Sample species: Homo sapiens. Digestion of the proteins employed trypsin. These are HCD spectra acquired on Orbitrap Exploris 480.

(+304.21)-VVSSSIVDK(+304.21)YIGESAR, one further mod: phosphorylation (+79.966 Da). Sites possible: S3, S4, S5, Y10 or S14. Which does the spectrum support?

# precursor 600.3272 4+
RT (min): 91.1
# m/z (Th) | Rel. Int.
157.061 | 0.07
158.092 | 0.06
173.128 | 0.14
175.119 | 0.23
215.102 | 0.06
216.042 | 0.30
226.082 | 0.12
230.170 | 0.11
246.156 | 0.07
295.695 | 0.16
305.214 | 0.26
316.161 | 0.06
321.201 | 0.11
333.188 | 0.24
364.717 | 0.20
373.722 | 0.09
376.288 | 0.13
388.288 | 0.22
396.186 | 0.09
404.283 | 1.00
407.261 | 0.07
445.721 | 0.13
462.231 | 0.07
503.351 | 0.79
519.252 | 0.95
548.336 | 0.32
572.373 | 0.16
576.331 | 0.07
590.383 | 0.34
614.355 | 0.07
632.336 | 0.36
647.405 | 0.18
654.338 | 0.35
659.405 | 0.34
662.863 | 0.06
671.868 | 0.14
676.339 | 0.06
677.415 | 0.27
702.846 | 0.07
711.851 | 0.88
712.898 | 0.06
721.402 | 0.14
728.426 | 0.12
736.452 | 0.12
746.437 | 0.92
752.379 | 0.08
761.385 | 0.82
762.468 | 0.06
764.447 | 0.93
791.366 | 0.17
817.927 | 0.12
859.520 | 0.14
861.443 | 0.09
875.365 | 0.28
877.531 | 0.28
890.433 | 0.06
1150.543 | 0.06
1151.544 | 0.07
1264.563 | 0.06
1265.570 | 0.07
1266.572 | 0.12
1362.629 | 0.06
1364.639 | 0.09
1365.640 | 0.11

The ion evidence from y3 at 333.188, y5 at 519.252 and y6 at 632.336 matches a modified Y10 and not a modification on S14. Ion evidence (y9²⁺ at 711.851, y10²⁺ at 761.385 and b5 at 764.447) fits Y10, not S5. A fit to y9²⁺ at 711.851, y10²⁺ at 761.385 and b5 at 764.447 is obtained with Y10 and not with S4. The site turns out to be Y10: (+304.21)-VVSSSIVDK(+304.21)Y(+79.97)IGESAR.

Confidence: 0.99
Fragment matches:
175.119 y1 +R
246.156 y2 +A
333.188 y3 +S
462.231 y4 +E
519.252 y5 +G
632.336 y6 +I
875.365 y7 +Y(+79.97)
654.338 y8²⁺ +K(+304.21)
711.851 y9²⁺ +D
761.385 y10²⁺ +V
817.927 y11²⁺ +I
861.443 y12²⁺ +S
404.283 b1 +(+304.21)-V
503.351 b2 +V
590.383 b3 +S
677.415 b4 +S
764.447 b5 +S
877.531 b6 +I
762.468 b9²⁺ +VDK(+304.21)
158.092 y1-NH3
316.161 y3-NH3
702.846 y9-H2O²⁺
752.379 y10-H2O²⁺
572.373 b3-H2O
659.405 b4-H2O
746.437 b5-H2O
859.520 b6-H2O
376.288 a1
736.452 a5
215.102 int VD
548.336 int DK(+304.21)
647.405 int VDK(+304.21)
676.339 int K(+304.21)Y(+79.97)
791.366 int DK(+304.21)Y(+79.97)
890.433 int VDK(+304.21)Y(+79.97)
216.042 immonium Y(ph)
305.214 cleaved tag